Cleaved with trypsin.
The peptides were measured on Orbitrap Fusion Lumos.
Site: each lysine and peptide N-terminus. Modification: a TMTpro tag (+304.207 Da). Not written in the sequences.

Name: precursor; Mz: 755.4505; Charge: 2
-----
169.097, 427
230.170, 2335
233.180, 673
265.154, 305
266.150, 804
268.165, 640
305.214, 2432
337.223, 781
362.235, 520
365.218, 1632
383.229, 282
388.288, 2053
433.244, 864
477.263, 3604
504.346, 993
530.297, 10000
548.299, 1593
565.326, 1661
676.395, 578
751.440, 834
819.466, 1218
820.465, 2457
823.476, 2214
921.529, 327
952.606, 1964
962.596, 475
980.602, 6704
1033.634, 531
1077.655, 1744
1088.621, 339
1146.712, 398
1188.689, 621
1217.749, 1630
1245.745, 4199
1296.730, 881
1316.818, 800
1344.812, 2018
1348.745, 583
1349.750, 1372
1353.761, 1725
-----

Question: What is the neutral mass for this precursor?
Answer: 1508.886 Da, calculated as (m/z − 1.00728) × 2.

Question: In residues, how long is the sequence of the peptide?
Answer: A total of 9 residues.

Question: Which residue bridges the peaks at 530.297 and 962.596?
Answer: The two peaks differ by 432.299; this matches lysine (K) with a TMTpro tag, residue mass 432.302.

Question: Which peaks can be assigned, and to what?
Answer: 265.154 is y2 +VF; 433.244 is y4 +PA; 530.297 is y5 +P; 962.596 is y6 +K; 1033.634 is y7 +A; 362.235 is b1 +G; 477.263 is b2 +D; 548.299 is b3 +A; 980.602 is b4 +K; 1077.655 is b5 +P; 1245.745 is b7 +PA; 1344.812 is b8 +V; 952.606 is a4; 1217.749 is a7; 1316.818 is a8; 169.097 is PA internal; 266.150 is PPA internal; 268.165 is PAV internal; 365.218 is PPAV internal; 504.346 is AK internal; 305.214 is tag ion

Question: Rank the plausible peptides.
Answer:
1) GDAKPPAVF (confidence 0.99)

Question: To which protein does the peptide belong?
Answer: Mast cell protease 4 (Mcpt4, P21812), residues 221 to 229.

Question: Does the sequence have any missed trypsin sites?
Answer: No, none.

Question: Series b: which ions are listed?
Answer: b1, b2, b3, b4, b5, b7 and b8.